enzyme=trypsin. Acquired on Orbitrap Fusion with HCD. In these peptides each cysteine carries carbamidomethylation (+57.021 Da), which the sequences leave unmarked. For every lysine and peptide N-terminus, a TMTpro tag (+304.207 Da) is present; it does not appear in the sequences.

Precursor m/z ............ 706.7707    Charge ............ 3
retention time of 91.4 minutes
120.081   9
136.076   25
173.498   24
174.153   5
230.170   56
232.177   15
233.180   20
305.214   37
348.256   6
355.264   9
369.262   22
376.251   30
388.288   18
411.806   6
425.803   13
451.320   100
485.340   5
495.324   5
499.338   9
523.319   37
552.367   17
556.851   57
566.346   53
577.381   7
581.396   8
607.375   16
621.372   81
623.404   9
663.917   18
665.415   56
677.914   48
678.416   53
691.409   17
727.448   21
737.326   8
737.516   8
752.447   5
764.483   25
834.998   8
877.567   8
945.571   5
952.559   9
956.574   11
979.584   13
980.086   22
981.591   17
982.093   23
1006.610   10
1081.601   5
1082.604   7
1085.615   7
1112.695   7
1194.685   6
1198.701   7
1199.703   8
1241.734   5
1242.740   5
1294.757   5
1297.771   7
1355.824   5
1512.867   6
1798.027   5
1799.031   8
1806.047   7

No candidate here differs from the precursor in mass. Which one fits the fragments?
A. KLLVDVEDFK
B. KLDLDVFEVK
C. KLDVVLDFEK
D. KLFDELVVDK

KLFDELVVDK, listed as D. Matched b and y ion counts: 5 for A, 5 for B, 5 for C and 16 for D.

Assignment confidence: very high, 99%
Peaks accounted for: 451.320: y1+ | 566.346: y2+ | 665.415: y3+ | 764.483: y4+ | 877.567: y5+ | 1006.610: y6+ | 737.516: b1+ | 369.262: b1++ | 425.803: b2++ | 499.338: b3++ | 1112.695: b4+ | 556.851: b4++ | 1241.734: b5+ | 621.372: b5++ | 677.914: b6++ | 727.448: b7++ | 120.081: imm F | 305.214: cleaved tag | 678.416: b6++ M+1 | 1242.740: b5+ M+1